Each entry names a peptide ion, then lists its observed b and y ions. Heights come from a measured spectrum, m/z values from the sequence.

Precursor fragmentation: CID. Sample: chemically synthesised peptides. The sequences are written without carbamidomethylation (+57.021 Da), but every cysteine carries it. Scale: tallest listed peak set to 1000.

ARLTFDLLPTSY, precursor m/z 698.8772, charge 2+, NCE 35
(269.11 30) <y2>
(467.21 640) <y4>
(514.30 10) <b9^2>
(580.30 100) <y5>
(589.35 30) <b5>
(608.34 140) <b11^2>
(663.36 20) <y11^2>
(808.41 10) <y7>
(817.46 100) <b7>
(930.54 1000) <b8>
(1056.52 10) <y9>
(1128.64 40) <b10>
(1215.67 10) <b11>

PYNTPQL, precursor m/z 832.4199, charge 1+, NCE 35
(260.16 20) <y2>
(261.12 70) <b2>
(357.21 1000) <y3>
(375.17 190) <b3>
(458.26 460) <y4>
(476.21 860) <b4>
(572.30 70) <y5>
(573.27 100) <b5>
(701.33 310) <b6>
(735.37 30) <y6>

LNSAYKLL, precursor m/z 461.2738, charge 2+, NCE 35
(228.13 481) <b2>
(245.19 74) <y2>
(315.17 111) <b3>
(339.18 37) <b6^2>
(347.71 37) <y6^2>
(373.28 111) <y3>
(386.20 74) <b4>
(395.73 185) <b7^2>
(404.73 111) <y7^2>
(536.34 333) <y4>
(549.27 74) <b5>
(607.38 185) <y5>
(677.36 148) <b6>
(694.41 1000) <y6>
(790.45 333) <b7>
(808.46 111) <y7>

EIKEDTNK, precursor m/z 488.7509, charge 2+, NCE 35
(147.11 167) <y1>
(243.13 133) <b2>
(250.64 100) <b4^2>
(261.16 767) <y2>
(303.64 33) <y5^2>
(308.15 67) <b5^2>
(358.68 200) <b6^2>
(362.20 400) <y3>
(367.69 267) <y6^2>
(371.23 233) <b3>
(424.23 1000) <y7^2>
(477.23 700) <y4>
(500.27 67) <b4>
(606.27 267) <y5>
(615.30 300) <b5>
(716.35 233) <b6>
(734.37 200) <y6>
(830.39 233) <b7>
(847.45 33) <y7>

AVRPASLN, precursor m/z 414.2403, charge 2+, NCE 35
(133.06 270) <y1>
(171.11 50) <b2>
(246.14 90) <y2>
(327.21 400) <b3>
(333.18 40) <y3>
(348.21 60) <b7^2>
(404.21 20) <y4>
(495.30 90) <b5>
(501.27 360) <y5>
(582.34 150) <b6>
(657.37 140) <y6>
(695.42 1000) <b7>

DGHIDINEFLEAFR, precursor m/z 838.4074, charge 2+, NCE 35
(310.11 250) <b3>
(322.19 40) <y2>
(393.22 110) <y3>
(423.20 170) <b4>
(521.24 20) <b9^2>
(522.27 120) <y4>
(538.23 210) <b5>
(635.35 130) <y5>
(651.31 250) <b6>
(677.82 10) <b12^2>
(683.85 10) <y11^2>
(751.35 30) <b13^2>
(752.38 680) <y12^2>
(765.35 90) <b7>
(780.89 330) <y13^2>
(782.42 230) <y6>
(894.40 110) <b8>
(911.46 120) <y7>
(1025.51 530) <y8>
(1041.46 70) <b9>
(1138.59 300) <y9>
(1154.55 100) <b10>
(1253.62 1000) <y10>
(1283.59 90) <b11>
(1354.63 40) <b12>
(1366.70 340) <y11>
(1501.70 40) <b13>

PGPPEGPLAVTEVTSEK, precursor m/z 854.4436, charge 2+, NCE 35
(349.19 13) <b4>
(363.19 38) <y3>
(464.24 38) <y4>
(478.23 63) <b5>
(482.25 13) <y9^2>
(535.25 25) <b6>
(538.80 13) <y10^2>
(563.30 51) <y5>
(632.30 25) <b7>
(680.35 13) <y13^2>
(692.35 38) <y6>
(728.88 38) <y14^2>
(745.39 51) <b8>
(777.41 1000) <y15^2>
(793.39 101) <y7>
(805.92 177) <y16^2>
(816.43 76) <b9>
(892.46 76) <y8>
(915.49 76) <b10>
(963.50 51) <y9>
(1016.54 13) <b11>
(1076.58 13) <y10>
(1145.58 38) <b12>
(1173.64 127) <y11>
(1230.66 190) <y12>
(1244.65 51) <b13>
(1345.70 13) <b14>
(1359.70 25) <y13>
(1456.75 101) <y14>
(1561.77 25) <b16>

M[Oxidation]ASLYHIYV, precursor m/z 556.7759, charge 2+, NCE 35
(219.08 222) <b2>
(281.15 313) <y2>
(306.11 40) <b3>
(360.16 51) <b6^2>
(394.23 40) <y3>
(416.70 263) <b7^2>
(419.20 40) <b4>
(447.74 10) <y7^2>
(483.26 61) <y8^2>
(498.24 1000) <b8^2>
(531.29 131) <y4>
(582.26 40) <b5>
(694.36 222) <y5>
(719.32 91) <b6>
(807.44 151) <y6>
(832.40 576) <b7>
(894.47 374) <y7>
(965.51 30) <y8>
(995.47 192) <b8>

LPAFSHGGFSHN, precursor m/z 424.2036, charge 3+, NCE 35
(211.14 77) <b2>
(270.12 38) <y2>
(327.17 77) <b6^2>
(495.21 115) <y9^2>
(530.73 885) <y10^2>
(561.24 77) <y5>
(569.78 231) <b11^2>
(579.26 1000) <y11^2>
(618.26 115) <y6>

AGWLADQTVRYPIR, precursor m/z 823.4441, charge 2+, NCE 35
(315.15 50) <b3>
(385.26 70) <y3>
(428.23 30) <b4>
(499.27 70) <b5>
(516.80 1000) <y8^2>
(548.32 150) <y4>
(549.79 30) <b10^2>
(574.31 30) <y9^2>
(609.83 20) <y10^2>
(614.29 30) <b6>
(631.32 20) <b11^2>
(666.38 30) <y11^2>
(704.42 10) <y5>
(742.35 20) <b7>
(759.41 90) <y12^2>
(787.93 40) <y13^2>
(803.49 20) <y6>
(904.54 10) <y7>
(1032.59 50) <y8>
(1098.57 110) <b10>
(1218.66 10) <y10>
(1261.63 70) <b11>
(1471.77 120) <b13>

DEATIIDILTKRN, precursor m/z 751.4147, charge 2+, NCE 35
(245.08 120) <b2>
(289.16 50) <y2>
(316.11 110) <b3>
(372.74 20) <y6^2>
(417.16 180) <b4>
(430.25 20) <y7^2>
(486.80 80) <y8^2>
(518.30 290) <y4>
(530.25 80) <b5>
(543.34 90) <y9^2>
(593.86 230) <y10^2>
(607.34 220) <b11^2>
(629.38 500) <y11^2>
(631.39 360) <y5>
(643.33 70) <b6>
(685.39 360) <b12^2>
(693.90 570) <y12^2>
(744.47 310) <y6>
(758.36 40) <b7>
(859.50 740) <y7>
(871.44 70) <b8>
(972.58 1000) <y8>
(984.52 60) <b9>
(1085.57 280) <b10>
(1186.72 100) <y10>
(1213.67 10) <b11>
(1257.75 50) <y11>